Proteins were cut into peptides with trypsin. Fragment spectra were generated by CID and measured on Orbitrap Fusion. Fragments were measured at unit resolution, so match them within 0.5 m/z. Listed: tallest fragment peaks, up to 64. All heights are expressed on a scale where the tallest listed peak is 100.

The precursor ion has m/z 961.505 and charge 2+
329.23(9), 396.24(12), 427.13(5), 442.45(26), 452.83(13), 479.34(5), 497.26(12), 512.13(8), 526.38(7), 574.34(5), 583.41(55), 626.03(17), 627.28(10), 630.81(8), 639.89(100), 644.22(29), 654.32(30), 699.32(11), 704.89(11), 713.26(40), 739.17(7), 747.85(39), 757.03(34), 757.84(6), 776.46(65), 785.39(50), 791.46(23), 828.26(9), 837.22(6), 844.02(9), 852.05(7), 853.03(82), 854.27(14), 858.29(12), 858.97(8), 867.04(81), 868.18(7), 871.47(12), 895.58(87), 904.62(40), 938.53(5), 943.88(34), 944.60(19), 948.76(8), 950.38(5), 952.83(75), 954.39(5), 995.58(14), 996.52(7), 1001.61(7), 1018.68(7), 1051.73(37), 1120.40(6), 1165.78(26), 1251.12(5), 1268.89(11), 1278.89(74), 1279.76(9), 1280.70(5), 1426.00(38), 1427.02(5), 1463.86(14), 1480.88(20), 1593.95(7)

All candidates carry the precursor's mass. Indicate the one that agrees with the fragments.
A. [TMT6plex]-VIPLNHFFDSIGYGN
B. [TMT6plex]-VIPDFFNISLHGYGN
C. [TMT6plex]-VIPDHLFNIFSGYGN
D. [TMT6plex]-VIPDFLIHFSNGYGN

C: [TMT6plex]-VIPDHLFNIFSGYGN.

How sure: 99%
Fragment matches: 329.23 b1, 442.45 b2, 479.34 y5-H2O, 497.26 y5, 526.38 b7++, 583.41 b8++, 626.03 y11-H2O++, 627.28 y6-NH3, 639.89 b9++, 644.22 y6, 654.32 b4, 791.46 b5, 867.04 b13++, 871.47 y8, 895.58 b14++, 904.62 b6, 952.83 parent-H2O++, 1001.61 y9-NH3, 1018.68 y9, 1051.73 b7, 1165.78 b8, 1268.89 y11, 1278.89 b9, 1279.76 b9 isotope, 1426.00 b10, 1427.02 b10 isotope, 1463.86 y13-NH3, 1480.88 y13, 1593.95 y14